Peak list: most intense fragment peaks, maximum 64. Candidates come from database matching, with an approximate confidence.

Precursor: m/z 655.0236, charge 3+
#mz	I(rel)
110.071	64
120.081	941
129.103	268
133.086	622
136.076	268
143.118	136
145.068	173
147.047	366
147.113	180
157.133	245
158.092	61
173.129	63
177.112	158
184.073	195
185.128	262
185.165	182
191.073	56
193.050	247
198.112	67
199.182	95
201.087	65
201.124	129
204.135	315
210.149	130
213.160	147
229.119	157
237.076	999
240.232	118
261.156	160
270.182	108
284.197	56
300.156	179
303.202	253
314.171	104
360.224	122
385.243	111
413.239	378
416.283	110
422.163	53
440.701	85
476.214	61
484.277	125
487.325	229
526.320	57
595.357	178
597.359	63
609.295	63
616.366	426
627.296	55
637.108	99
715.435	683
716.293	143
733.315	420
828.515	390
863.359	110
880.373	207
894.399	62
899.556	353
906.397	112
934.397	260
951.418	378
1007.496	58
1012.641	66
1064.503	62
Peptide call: [+57.0215]-GPGTSFEFALAIVEALVGK
Certainty: 0.35
Could also be: GPGTSFE[+57.0215]FALAIVEALVGK (prob. 0.20)
These differ only in where the modification sits.
Fragment matches for the first candidate: imm. F 120.081 | y1-H2O 129.103 | y1 147.113 | y2 204.135 | int LVG 270.182 | int AIV 284.197 | int VEA 300.156 | y3 303.202 | int EAL 314.171 | int AIVE 413.239 | y4 416.283 | y5 487.325 | y6 616.366 | y7 715.435 | b7 733.315 | y8 828.515 | b8 880.373 | y9 899.556 | b9 951.418 | y10 1012.641 | b10 1064.503

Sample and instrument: The study's record names Homo sapiens and Mus musculus. Sample conditions: strain: 4T1 (breast cancer cell line); material: exosomes from cell culture supernatant; extract: sequential ultracentrifugation, tryptic digest. The protease here was trypsin. Fragmentation = HCD.